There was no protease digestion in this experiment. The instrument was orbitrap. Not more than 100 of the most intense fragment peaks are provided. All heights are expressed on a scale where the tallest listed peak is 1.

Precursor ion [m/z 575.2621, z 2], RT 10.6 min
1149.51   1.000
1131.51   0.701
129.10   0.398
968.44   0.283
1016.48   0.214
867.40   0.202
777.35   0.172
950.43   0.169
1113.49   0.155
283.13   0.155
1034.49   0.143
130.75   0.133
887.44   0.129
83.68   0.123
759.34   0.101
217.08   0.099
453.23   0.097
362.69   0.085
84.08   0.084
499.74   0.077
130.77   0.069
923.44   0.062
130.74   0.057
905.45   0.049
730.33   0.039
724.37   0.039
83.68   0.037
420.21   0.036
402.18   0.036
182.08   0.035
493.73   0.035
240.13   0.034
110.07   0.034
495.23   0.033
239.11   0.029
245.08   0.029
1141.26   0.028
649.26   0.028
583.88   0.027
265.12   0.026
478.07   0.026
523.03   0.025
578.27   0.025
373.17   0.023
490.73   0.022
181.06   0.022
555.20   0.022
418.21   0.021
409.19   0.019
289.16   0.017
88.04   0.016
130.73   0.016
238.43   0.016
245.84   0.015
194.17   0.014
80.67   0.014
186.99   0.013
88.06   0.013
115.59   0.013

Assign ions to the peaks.
182.08 y1; 283.13 y2; 649.26 y5; 777.35 y6; 905.45 y7; 453.23 y7++; 1034.49 y8; 245.08 b2; 373.17 b3; 730.33 b6; 867.40 b7; 968.44 b8; 265.12 y2-H2O; 402.18 y3-H2O; 759.34 y6-H2O; 887.44 y7-H2O; 1016.48 y8-H2O; 950.43 b8-H2O; 88.04 a1; 217.08 a2; 1149.51 p; 495.23 KNDH internal; 84.08 Imm-K-NH3; 110.07 Imm-H

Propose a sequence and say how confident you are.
{"DEKKNDHTY": "confident, 99%"}

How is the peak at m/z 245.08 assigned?
m/z 245.08 corresponds to b2, i.e. the first 2 residues (DE), charge 1+.

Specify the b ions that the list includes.
b2, b3, b6, b7 and b8.

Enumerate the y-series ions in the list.
y1, y2, y5, y6, y7 and y8.